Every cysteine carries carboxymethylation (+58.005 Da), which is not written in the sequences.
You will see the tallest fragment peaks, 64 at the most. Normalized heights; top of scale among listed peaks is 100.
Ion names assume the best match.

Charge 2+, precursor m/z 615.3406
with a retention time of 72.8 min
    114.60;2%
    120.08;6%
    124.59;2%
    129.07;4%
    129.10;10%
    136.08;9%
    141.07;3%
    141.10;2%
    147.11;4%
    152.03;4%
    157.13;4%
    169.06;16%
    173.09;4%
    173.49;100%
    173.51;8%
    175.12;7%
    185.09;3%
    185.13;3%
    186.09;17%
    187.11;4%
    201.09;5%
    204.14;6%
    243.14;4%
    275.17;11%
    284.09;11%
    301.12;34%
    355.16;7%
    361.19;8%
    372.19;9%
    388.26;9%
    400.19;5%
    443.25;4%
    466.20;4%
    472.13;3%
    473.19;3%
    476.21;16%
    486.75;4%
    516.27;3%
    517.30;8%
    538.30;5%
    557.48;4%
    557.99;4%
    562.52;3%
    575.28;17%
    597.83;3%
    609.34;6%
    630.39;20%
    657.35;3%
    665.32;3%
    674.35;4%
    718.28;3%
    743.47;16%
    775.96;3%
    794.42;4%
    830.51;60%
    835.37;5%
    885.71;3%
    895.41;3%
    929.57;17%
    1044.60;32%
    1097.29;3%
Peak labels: 147.11: y(1) | 204.14: y(2) | 275.17: y(3) | 388.26: y(4) | 517.30: y(5) | 630.39: y(6) | 743.47: y(7) | 830.51: y(8) | 929.57: y(9) | 1044.60: y(10) | 186.09: b(2) | 301.12: b(3) | 400.19: b(4) | 129.10: y(1)-H2O | 187.11: y(2)-NH3 | 169.06: b(2)-NH3 | 284.09: b(3)-NH3 | 372.19: a(4) | 129.07: AG internal | 157.13: IA-CO internal | 185.13: IA internal | 243.14: LE internal | 443.25: SILE internal
Plausible peptides: {"GQDVSILEIAGK": 0.99}
Monoisotopic mass: 1228.6663 Da
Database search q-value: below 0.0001

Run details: Material from Sus scrofa was analysed. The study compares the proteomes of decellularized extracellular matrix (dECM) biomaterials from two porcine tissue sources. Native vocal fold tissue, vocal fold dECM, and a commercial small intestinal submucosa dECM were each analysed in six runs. Recorded for this sample: material: vocal fold; treatment: native (not decellularized). The proteins had been digested by trypsin. Run on Orbitrap Fusion.